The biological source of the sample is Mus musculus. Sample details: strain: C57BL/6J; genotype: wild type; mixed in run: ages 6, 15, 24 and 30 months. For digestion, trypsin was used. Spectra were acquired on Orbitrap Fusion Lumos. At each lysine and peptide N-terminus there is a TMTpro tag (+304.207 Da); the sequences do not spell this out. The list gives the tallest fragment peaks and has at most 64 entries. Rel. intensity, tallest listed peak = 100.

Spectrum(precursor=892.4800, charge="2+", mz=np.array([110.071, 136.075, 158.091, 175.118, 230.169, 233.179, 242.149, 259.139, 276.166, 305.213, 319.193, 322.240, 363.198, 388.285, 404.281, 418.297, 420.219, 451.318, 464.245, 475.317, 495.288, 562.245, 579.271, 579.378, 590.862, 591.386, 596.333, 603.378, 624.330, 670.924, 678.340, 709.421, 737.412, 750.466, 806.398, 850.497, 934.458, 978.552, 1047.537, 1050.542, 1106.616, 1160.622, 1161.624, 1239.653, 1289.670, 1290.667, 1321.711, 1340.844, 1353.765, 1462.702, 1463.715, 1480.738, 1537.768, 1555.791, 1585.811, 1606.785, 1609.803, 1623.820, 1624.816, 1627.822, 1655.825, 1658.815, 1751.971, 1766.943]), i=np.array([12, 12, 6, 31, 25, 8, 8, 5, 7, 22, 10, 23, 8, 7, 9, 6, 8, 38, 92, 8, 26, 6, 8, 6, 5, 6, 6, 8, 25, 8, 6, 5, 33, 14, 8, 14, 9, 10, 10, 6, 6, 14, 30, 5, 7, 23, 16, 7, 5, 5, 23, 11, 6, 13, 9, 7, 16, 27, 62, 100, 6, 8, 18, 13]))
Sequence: W[Trp->Kynurenin]ELLQQVDTSTR
Probability correct: 90%
Competing matches: none found
PTMs: oxidation to kynurenine on W1 | Chemical formula: C71[13C]7H127N19[15N]2O26 | Monoisotopic mass: 1782.9437 Da | Precursor mass error: +1.0 ppm | Matched intensity: 37% | Backbone bonds with an ion: 11 of 11 | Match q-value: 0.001 | Protein: Keratin, type II cytoskeletal 1 (KRT1, P04264) | Residues: 212-223 | Protein's organism: Homo sapiens
Peak assignments: y1-NH3 = 158.091, y1 = 175.118, y2-NH3 = 259.139, y2 = 276.166, cleaved tag = 305.213, y3 = 363.198, y4 = 464.245, b1 = 495.288, y5-NH3 = 562.245, y5 = 579.271, a2 = 596.333, b2 = 624.330, y6 = 678.340, a3 = 709.421, b3 = 737.412, y7 = 806.398, b4 = 850.497, y8 = 934.458, b5 = 978.552, y9 = 1047.537, b6 = 1106.616, y10 = 1160.622, y11 = 1289.670